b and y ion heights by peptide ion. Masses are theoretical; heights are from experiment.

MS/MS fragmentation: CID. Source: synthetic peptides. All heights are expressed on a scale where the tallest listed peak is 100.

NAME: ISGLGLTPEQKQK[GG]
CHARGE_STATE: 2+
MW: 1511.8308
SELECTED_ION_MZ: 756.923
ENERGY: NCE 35
(258.145, 2) b3
(261.156, 5) y1
(371.229, 4) b4
(389.214, 2) y2
(428.250, 9) b5
(436.235, 2) y6++
(486.759, 3) y7++
(517.309, 8) y3
(541.334, 8) b6
(543.301, 1) y8++
(562.819, 2) b11++
(571.812, 5) y9++
(626.848, 2) b12++
(628.354, 7) y10++
(642.382, 12) b7
(645.368, 7) y4
(656.865, 12) y11++
(700.381, 27) y12++
(739.435, 11) b8
(774.410, 2) y5
(868.477, 3) b9
(871.463, 100) y6
(972.511, 40) y7
(996.536, 3) b10
(1085.595, 7) y8
(1124.631, 5) b11
(1142.616, 13) y9
(1252.690, 10) b12

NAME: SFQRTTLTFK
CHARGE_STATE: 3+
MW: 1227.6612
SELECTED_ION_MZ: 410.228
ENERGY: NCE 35
(235.108, 8) b2
(361.185, 7) b6++
(395.229, 6) y3
(433.758, 3) y7++
(497.788, 100) y8++
(508.313, 8) y4
(571.322, 5) y9++
(609.361, 2) y5

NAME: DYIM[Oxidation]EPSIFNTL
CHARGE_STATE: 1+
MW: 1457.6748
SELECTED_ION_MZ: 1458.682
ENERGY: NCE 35
(539.217, 3) b4
(607.345, 2) y5
(668.260, 9) b5
(765.312, 5) b6
(791.430, 93) y7
(852.344, 9) b7
(920.472, 16) y8
(965.428, 100) b8
(1067.508, 32) y9
(1112.497, 80) b9
(1180.592, 16) y10
(1226.540, 34) b10
(1327.588, 72) b11
(1343.655, 3) y11

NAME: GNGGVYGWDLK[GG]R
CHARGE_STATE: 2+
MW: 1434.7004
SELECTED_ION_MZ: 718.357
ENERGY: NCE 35
(229.093, 2) b3
(286.115, 2) b4
(385.183, 4) b5
(417.257, 13) y2
(444.738, 3) y6++
(526.270, 11) y7++
(530.341, 34) y3
(548.246, 8) b6
(575.804, 10) y8++
(604.315, 21) y9++
(605.268, 4) b7
(631.302, 14) b11++
(632.825, 34) y10++
(645.368, 51) y4
(689.847, 36) y11++
(791.347, 8) b8
(831.447, 34) y5
(888.469, 96) y6
(906.374, 10) b9
(1019.458, 5) b10
(1051.532, 100) y7
(1150.600, 8) y8
(1207.622, 3) y9
(1261.596, 11) b11
(1264.643, 2) y10

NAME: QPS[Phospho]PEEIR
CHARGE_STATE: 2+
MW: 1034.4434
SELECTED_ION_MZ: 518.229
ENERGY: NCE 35
(175.119, 20) y1
(226.119, 3) b2
(273.648, 1) y4++
(288.203, 100) y2
(322.174, 4) y5++
(393.117, 5) b3
(405.673, 4) y6++
(417.246, 19) y3
(454.200, 20) y7++
(490.170, 10) b4
(546.288, 4) y4
(619.212, 5) b5
(643.341, 13) y5
(748.255, 7) b6
(810.339, 4) y6
(861.339, 4) b7
(907.392, 4) y7